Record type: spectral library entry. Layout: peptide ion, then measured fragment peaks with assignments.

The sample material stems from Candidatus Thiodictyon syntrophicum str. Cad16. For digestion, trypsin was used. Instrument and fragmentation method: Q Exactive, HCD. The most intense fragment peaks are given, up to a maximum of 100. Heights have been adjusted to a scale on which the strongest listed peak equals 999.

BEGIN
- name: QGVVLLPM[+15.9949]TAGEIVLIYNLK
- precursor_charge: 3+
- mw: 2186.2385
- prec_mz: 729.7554
Mass	INTENSITY	label
120.0808	86
129.1021	87	y1-H2O
136.0755	95	Imm-Y
147.1127	170	y1
157.1336	69
168.0765	59	b2-H2O
173.0918	157	int(TA)
181.0967	61
185.1283	61
185.1647	160	int(VL-CO)
186.0872	171	b2
199.1803	65	int(LL-CO)
200.1394	67
213.1596	249	int(VL)
216.0974	92
227.1747	139	int(LL)
230.1129	62	int(TAG)
240.1342	81
242.1493	213
245.0952	652	int(PM[+15.9949])
256.1649	75	int(GVV)
260.1963	223	y2
264.1336	57
267.1447	65	b3-H2O
268.1291	87	b3-NH3
272.1602	71
278.1134	195	int(YN)
285.1551	402	b3
300.1553	170	int(GEI)
302.1165	72
311.1709	58
326.2437	157	int(VLL)
328.1318	560	int(PM[+15.9949]T-H2O)
329.1816	55
338.2182	56
339.2026	321
346.1423	344	int(PM[+15.9949]T)
353.2177	77
357.2121	183	y3-NH3
366.2130	163	b4-H2O
367.1968	606	b4-NH3
369.2489	212	int(GVVL)
374.2393	446	y3
384.2233	169	b4
391.1977	168	int(IYN)
398.2403	55
399.1687	91
417.1789	75	int(PM[+15.9949]TA)
442.2942	153
452.2863	73
469.3125	76	a5
474.2006	88	int(PM[+15.9949]TAG)
479.2970	162	b5-H2O
480.2807	433	b5-NH3
482.3325	205
497.3090	333	b5
504.2844	80	int(LIYN)
511.3237	202
537.3028	999	y4
539.2451	150
565.3721	83
582.3976	178	a6
585.2344	160
592.3826	371	b6-H2O
593.3644	79	b6-NH3
603.2449	377	int(PM[+15.9949]TAGE)
610.3931	667	b6
650.3871	790	y5
670.3899	66
688.3334	67
693.3552	73
716.3270	282
746.4539	57
748.9283	59
763.4710	784	y6
780.4323	67	y14-H2O²⁺
789.4352	161	y14²⁺
829.4094	63
831.4714	233
832.4697	266
833.4841	74
840.4274	302
854.4805	61	b8
862.5396	799	y7
873.5173	55
882.4706	62
911.4788	57
945.5588	70
954.5082	80
975.6243	334	y8
1016.5930	87
1104.6635	65	y9
1161.6896	493	y10
1168.5983	154
1212.6283	215	b12
1232.7356	137	y11
1233.7233	75
1333.7670	231	y12
1967.4718	55
2077.5129	59
END
Probability: 0.99

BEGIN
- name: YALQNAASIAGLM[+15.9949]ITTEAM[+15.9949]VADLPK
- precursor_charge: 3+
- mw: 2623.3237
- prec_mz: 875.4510
Mass	INTENSITY	label
129.1023	71	y1-H2O
130.0863	59	y1-NH3
136.0757	193	Imm-Y
147.1127	149	y1
180.1020	59
185.0921	50
197.1285	69	int(IT-H2O)
207.1127	132	a2
215.1391	72	int(IT)
225.1229	47
226.1551	158	y2-H2O
231.0970	67	int(TE)
233.1312	240	int(LM[+15.9949]-CO)
235.1075	400	b2
242.1497	271	int(LQ)
244.1654	999	y2
254.1493	67
261.1248	310	int(LM[+15.9949])
297.1192	112
313.1870	48	int(ALQ)
318.1482	218	int(GLM[+15.9949])
330.1113	61
343.2091	273
344.1626	58	int(M[+15.9949]IT-H2O)
348.1917	132	b3
357.2498	306	y3
362.1747	53	int(M[+15.9949]IT)
374.2082	72	int(LM[+15.9949]I)
389.1852	180	int(AGLM[+15.9949])
417.1913	76
424.2556	51
433.2392	63
457.7399	58
458.2357	112	b4-H2O
472.2768	255	y4
474.2738	54
487.2516	48
498.2652	71
502.2659	201
504.2120	75
530.7740	137
543.3138	245	y5
545.7757	51	y10²⁺
550.2632	47
573.2657	165	b5-NH3
585.2980	62
587.3170	53
603.3458	73
642.3821	193	y6
644.3047	67	b6-NH3
648.3130	47
661.3318	212	b6
693.3487	68
715.3398	121	b7-NH3
725.4210	69	y7-CH4SO
732.3692	70	b7
747.3778	48
773.4487	169
789.4198	188	y7
794.3799	180
796.4620	57	y8-CH4SO
801.3893	61	b8-H2O
833.3783	200
843.4305	46	y8-NH3
852.3931	68
860.4561	301	y8
908.4330	48
908.9379	71
914.4720	152	b9-H2O
915.4630	48	b9-NH3
925.5051	131	y9-CH4SO
932.4847	63	b9
948.4316	54
971.4908	57	y9-H2O
973.9579	48
986.5091	51
989.4972	312	y9
1003.5223	59	b10
1007.4860	63
1021.5245	48
1026.5477	154	y10-CH4SO
1032.5665	219
1037.9846	49
1042.5322	150	b11-H2O
1044.5100	55
1060.5425	307	b11
1072.5398	64	y10-H2O
1086.5200	69
1090.5464	535	y10
1104.5354	72
1127.5920	286	y11-CH4SO
1191.5929	628	y11
1240.6799	181	y12-CH4SO
1304.6783	322	y12
1309.9574	48
1374.6334	54
1387.7186	63	y13-CH4SO
1441.2357	46
1451.7131	62	y13
2082.7195	50
END
Probability: 0.99

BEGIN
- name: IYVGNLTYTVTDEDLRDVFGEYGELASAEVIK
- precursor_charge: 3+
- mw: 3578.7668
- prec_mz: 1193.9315
Mass	INTENSITY	label
129.1021	68	y1-H2O
130.0862	26	y1-NH3
136.0755	543	Imm-Y
147.1125	70	y1
172.0712	41	int(GN)
183.1124	73
235.1437	98	int(YV-CO)
249.1462	35
249.1592	999	a2
260.1963	107	y2
263.1379	29	int(YV)
271.1394	170	int(VGN)
277.1540	995	b2
285.1552	88	int(GNL)
300.1549	34	int(GEL)
303.2061	26
320.1602	37	int(YVG)
329.1498	37
331.2014	26
339.2023	70
345.2168	36
348.1542	29
350.1352	25	int(GEY)
351.1652	88
356.2283	65
359.2639	41	y3
368.1917	33
376.2222	84	b3
381.2119	37
384.2227	41	int(VGNL)
386.2029	27	int(GNLT)
403.1970	72
431.1920	26
433.2441	30	b4
434.2045	27	int(YVGN)
448.2188	31
467.2598	35
485.2687	29
488.3067	85	y4
502.2646	186
519.2917	62	a5
530.2595	318	b5-NH3
544.2750	67
547.2856	140	b5
559.3444	40	y5
613.2973	68
615.3491	112
630.3259	72
632.3744	33	a6
643.3444	119	b6-NH3
646.3756	186	y6
648.3342	30
660.3705	150	b6
717.4149	136	y7
726.3790	101
743.4075	39	b7-H2O
744.3913	88	b7-NH3
830.4983	82	y8
889.4445	25
907.4675	34
941.9670	49
959.5345	32	y9
998.5244	200	y18²⁺
1016.5634	149	y10
1025.5236	31	b9
1056.0421	39	y19²⁺
1120.5619	81	y20²⁺
1121.0562	124	y20²⁺ 13C
1129.7946	31
1178.0697	83	y21²⁺
1179.6251	138	y11
1188.5952	30
1228.5946	175	y22²⁺
1278.1288	173	y23²⁺
1319.6400	38	y24-H2O²⁺
1328.6541	353	y24²⁺
1365.6948	140	y13
1408.6573	40
1410.1832	252	y25²⁺
1410.6852	485	y25²⁺ 13C
1451.7155	32	b13-H2O
1452.7174	74
1460.7064	447	y26²⁺
1508.7465	28	y27-NH3²⁺
1512.7552	99	y14
1513.7656	111	y14 13C
1517.2476	108	y27²⁺
1517.7504	219	y27²⁺ 13C
1555.7244	28
1574.2758	29	y28²⁺
1574.7798	102	y28²⁺ 13C
1593.7679	72	y29-H2O²⁺
1594.7733	83
1602.7786	240	y29²⁺
1611.8223	72	y15
1640.7389	37
1652.3190	99	y30²⁺
1734.3446	29
1996.0433	65	y18
2241.1025	30
END
Probability: 0.99

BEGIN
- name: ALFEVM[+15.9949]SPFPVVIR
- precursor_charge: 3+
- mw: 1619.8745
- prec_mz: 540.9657
Mass	INTENSITY	label
120.0808	270	Imm-F
154.2867	11
157.1334	347	a2
166.0863	23
169.1335	124	int(PV-CO)
171.1495	22
175.1188	166	y1
175.1247	12
180.7977	11
185.0919	21	int(SP)
185.1286	135	b2
186.9086	12
197.1284	124	int(PV)
200.3164	11
207.0806	14	int(M[+15.9949]S-CO)
213.2588	12
217.1328	118	int(PF-CO)
233.1646	15
235.0746	29	int(M[+15.9949]S)
245.1279	28	int(PF)
247.1106	29	int(VM[+15.9949])
249.1232	77	int(FE-CO)
270.1769	13
271.1758	17	y2-NH3
272.2332	16
277.1178	144	int(FE)
287.1750	20
288.2026	77	y2
292.1992	166	y5²⁺
296.1966	101	int(PVV)
304.1653	19
318.8289	13
332.1283	17	int(M[+15.9949]SP)
332.1603	16	int(SPF)
332.1960	23	b3
334.1434	27	int(VM[+15.9949]S)
336.2711	31
340.1605	19
354.1730	21
358.1433	29
365.7026	15
370.2446	20	y3-NH3
370.2702	28
376.1874	57	int(FEV)
387.2706	249	y3
409.2805	20	int(PVVI)
445.1752	20
461.2402	31	b4
477.5254	17
486.3394	207	y4
532.3137	19	a5
560.3066	60	b5
565.3818	27
566.3670	32	y5-NH3
583.3920	999	y5
592.2421	27
610.2529	26
620.4182	20
727.9819	20
730.4617	70	y6
744.2905	19
776.3630	72	b7-H2O
794.3717	28	b7
827.5136	221	y7
914.5438	150	y8
1518.3710	22
END
Probability: 0.99